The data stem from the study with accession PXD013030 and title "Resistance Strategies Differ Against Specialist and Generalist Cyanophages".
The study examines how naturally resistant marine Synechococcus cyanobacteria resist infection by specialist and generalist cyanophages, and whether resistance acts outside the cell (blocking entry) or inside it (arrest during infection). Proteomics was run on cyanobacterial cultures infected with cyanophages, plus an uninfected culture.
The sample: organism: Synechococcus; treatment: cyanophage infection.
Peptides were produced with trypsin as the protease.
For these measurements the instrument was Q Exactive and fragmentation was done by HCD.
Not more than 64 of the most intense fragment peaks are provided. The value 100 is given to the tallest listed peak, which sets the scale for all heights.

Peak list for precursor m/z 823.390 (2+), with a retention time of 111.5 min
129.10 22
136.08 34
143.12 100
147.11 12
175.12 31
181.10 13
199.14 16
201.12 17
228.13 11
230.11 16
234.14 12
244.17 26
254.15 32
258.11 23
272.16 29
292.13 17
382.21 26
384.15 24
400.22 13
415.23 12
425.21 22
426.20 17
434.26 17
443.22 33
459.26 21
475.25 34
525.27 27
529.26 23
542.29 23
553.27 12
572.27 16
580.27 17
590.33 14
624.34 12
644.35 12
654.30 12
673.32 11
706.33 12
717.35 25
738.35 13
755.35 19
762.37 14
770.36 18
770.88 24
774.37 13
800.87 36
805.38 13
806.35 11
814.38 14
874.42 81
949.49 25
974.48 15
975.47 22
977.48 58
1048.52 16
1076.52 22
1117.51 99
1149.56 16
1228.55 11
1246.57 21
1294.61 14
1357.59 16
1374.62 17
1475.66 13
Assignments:
m/z 147.11: y1
m/z 234.14: y2
m/z 590.33: y5
m/z 762.37: y7
m/z 1117.51: y10
m/z 1246.57: y11
m/z 1374.62: y12
m/z 1475.66: y13
m/z 272.16: b2
m/z 400.22: b3
m/z 529.26: b4
m/z 755.35: b6
m/z 129.10: y1-H2O
m/z 1228.55: y11-H2O
m/z 1357.59: y12-NH3
m/z 254.15: b2-H2O
m/z 382.21: b3-H2O
m/z 143.12: a1
m/z 244.17: a2
m/z 814.38: p-H2O²⁺
Proposed peptide: (cam)-ITQEPEEGDGLWSK - 0.85
Mods: carbamidomethylation on the N-terminus
Molecular formula: C71H108N18O27
Theoretical neutral mass: 1644.7631 Da
Share of listed intensity explained: 36%
Backbone bonds with an ion: 9 of 13
Precursor neutral mass: 1644.765 Da